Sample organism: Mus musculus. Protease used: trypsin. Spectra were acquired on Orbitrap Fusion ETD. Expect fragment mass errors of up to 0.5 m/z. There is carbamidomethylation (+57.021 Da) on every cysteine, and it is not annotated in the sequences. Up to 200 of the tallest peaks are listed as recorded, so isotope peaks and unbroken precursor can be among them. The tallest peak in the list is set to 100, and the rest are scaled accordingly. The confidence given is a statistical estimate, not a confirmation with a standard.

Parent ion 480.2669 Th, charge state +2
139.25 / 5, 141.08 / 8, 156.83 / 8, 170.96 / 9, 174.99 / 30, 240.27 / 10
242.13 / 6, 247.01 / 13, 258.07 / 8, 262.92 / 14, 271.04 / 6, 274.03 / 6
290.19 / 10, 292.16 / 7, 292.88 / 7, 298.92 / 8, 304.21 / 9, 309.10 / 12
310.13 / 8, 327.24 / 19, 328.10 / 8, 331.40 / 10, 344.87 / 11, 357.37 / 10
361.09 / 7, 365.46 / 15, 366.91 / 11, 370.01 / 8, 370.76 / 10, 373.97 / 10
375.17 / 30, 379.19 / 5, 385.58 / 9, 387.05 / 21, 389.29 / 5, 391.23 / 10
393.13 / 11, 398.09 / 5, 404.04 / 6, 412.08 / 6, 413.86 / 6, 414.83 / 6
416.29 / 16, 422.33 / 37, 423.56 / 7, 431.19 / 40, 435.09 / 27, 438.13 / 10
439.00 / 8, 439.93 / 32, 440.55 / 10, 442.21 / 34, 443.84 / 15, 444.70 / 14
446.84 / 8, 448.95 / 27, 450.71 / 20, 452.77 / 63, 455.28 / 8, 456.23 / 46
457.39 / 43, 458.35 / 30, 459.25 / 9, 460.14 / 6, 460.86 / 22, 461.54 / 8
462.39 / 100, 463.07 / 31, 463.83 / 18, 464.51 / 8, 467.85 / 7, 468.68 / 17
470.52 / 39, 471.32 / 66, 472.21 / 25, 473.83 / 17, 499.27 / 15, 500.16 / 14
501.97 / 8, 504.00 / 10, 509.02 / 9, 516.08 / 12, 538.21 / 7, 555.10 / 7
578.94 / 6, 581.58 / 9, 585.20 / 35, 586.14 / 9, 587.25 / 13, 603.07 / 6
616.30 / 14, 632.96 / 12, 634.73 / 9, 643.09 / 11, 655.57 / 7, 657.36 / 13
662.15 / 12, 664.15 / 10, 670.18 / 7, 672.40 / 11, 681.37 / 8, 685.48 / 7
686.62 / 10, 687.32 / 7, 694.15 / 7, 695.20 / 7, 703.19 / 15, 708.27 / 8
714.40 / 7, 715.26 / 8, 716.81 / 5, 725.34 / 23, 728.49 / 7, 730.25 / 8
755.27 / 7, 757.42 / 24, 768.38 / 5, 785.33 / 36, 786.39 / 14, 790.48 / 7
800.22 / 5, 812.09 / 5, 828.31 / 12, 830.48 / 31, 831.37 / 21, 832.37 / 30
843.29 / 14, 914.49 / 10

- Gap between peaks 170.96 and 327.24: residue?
  The observed gap, 156.28, agrees with the residue mass of arginine (R), 156.10.

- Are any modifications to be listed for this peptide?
  No, there is none to report.

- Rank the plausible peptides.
  VAREESLR - 99%

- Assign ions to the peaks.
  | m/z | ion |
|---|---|
| 174.99 | y1 +R |
| 375.17 | y3 +SL |
| 431.19 | y7^2 |
| 170.96 | b2 +VA |
| 327.24 | b3 +R |
| 456.23 | b4 +E |
| 585.20 | b5 +E |
| 785.33 | b7 +SL |
| 309.10 | b3-18 |
| 438.13 | b4-18 |
| 768.38 | b7-17 |
| 471.32 | prec-18^2 |
| 586.14 | b5 isotope |
| 786.39 | b7 isotope |

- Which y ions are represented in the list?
  y1, y3 and y7.

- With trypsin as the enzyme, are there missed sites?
  Total missed: 1 (after R3).